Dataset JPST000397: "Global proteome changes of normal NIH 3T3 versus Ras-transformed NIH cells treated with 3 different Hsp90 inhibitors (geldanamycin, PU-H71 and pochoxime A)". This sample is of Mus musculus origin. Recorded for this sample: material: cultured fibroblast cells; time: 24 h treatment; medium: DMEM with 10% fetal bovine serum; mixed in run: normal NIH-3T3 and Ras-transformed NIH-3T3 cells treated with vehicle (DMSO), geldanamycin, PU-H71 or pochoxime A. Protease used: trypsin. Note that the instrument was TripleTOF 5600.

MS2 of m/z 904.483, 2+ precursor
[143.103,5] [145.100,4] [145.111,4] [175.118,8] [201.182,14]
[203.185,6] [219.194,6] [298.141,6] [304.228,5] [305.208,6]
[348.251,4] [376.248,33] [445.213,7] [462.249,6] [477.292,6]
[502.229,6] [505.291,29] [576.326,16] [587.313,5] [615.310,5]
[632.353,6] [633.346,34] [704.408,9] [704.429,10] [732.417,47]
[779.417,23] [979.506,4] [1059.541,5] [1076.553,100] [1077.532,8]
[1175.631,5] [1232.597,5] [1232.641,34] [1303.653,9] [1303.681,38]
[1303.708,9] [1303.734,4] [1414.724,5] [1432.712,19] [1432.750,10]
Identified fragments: [(175.118, "y1"), (462.249, "y3"), (632.353, "y5"), (779.417, "y6"), (979.506, "y8"), (1076.553, "y9"), (1175.631, "y10"), (1232.641, "y11"), (1303.681, "y12"), (1432.712, "y13"), (376.248, "b1"), (505.291, "b2"), (576.326, "b3"), (633.346, "b4"), (732.417, "b5"), (445.213, "y3-NH3"), (1059.541, "y9-NH3"), (1414.724, "y13-H2O"), (348.251, "a1"), (477.292, "a2"), (298.141, "int. PAE"), (502.229, "int. PAEFG"), (615.310, "int. PAEFGI")]
Possible sequences:
1. (itraq8)-AEAGVPAEFGIWTR	firm
Theoretical neutral mass: 1806.9571 Da
Matched intensity: 79%
Bonds covered: 10 of 13
Protein match: Filamin, alpha (Flna, B9EKP5)
Residues: 2243-2256
Taxon: Mus musculus
Measured neutral mass: 1806.951 Da